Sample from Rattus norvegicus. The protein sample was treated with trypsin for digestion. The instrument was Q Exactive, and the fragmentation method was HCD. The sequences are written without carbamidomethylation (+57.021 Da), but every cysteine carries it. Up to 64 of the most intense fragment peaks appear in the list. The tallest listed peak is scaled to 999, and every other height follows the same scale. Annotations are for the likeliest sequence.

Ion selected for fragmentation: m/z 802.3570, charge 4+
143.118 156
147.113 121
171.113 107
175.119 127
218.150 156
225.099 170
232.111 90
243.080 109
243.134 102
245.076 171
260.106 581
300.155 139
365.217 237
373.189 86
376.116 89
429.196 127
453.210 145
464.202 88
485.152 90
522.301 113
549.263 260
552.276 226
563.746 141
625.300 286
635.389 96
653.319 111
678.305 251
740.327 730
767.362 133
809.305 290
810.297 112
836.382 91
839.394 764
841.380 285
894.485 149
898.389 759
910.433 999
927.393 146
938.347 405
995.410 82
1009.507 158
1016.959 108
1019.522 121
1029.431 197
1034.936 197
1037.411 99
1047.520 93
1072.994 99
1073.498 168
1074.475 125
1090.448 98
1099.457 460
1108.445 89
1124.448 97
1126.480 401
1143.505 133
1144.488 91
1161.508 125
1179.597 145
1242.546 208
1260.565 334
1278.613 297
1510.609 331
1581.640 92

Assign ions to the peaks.
- 147.11: y1
- 218.15: y2
- 365.22: y3
- 625.30: y5
- 740.33: y6
- 839.39: y7
- 910.43: y8
- 1009.51: y9
- 225.10: b2
- 453.21: b4
- 552.28: b5
- 653.32: b6
- 767.36: b7
- 927.39: b8
- 464.20: b8(2+)
- 1074.48: b9
- 1161.51: b10
- 1260.57: b11
- 1034.94: b18(2+)
- 1099.46: b19(2+)
- 1242.55: b11-H2O
- 1090.45: b19-H2O(2+)
- 143.12: internal VA-CO
- 171.11: internal VA
- 245.08: internal ED
- 300.16: internal EVA
- 376.12: internal DME

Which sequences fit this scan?
HSVEVTNCFSVPHNESEDEVAVDMEFAK - firm
Probably co-isolated: VCISILHAPGDDPMGYESSAER (3+), giving y1 175.12, b2 260.11, b3 373.19, y5 549.26, y6 678.31, b8 894.49, y8 898.39, y9 1029.43, y10 1126.48, b12 1278.61, y14 1510.61, y15 1581.64